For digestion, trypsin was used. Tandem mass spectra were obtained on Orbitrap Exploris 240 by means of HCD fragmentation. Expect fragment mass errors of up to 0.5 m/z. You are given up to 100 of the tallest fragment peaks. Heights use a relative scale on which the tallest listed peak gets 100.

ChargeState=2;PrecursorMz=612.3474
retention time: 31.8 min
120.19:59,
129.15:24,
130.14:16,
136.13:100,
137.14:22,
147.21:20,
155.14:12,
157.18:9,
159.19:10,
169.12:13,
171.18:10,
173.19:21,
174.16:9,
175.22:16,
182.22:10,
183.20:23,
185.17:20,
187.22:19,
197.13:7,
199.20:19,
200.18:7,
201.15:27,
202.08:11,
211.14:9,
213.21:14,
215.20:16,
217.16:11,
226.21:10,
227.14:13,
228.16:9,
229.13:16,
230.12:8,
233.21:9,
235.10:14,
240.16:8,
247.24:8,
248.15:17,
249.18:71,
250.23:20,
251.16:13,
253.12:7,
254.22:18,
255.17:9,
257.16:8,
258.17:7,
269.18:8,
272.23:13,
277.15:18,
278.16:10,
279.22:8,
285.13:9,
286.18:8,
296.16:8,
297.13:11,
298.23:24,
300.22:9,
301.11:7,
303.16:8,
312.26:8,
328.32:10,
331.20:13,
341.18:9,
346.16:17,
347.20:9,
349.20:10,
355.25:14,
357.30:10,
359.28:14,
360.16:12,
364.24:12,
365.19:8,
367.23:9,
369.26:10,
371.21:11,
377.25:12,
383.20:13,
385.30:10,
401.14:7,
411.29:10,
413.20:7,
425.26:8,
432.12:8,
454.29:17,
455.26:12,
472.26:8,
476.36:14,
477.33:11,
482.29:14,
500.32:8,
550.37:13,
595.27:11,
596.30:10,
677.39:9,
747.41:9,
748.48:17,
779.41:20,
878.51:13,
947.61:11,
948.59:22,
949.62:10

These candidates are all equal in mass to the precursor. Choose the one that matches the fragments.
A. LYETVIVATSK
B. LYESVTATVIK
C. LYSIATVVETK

C fits best.

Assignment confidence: 0.99
Ion assignments:
129.15	y1-H2O
136.13	immonium Y
147.21	y1
248.15	y2
249.18	a2
277.15	b2
346.16	b3-H2O
364.24	b3
377.25	y3
476.36	y4
747.41	y7
748.48	b7
947.61	y9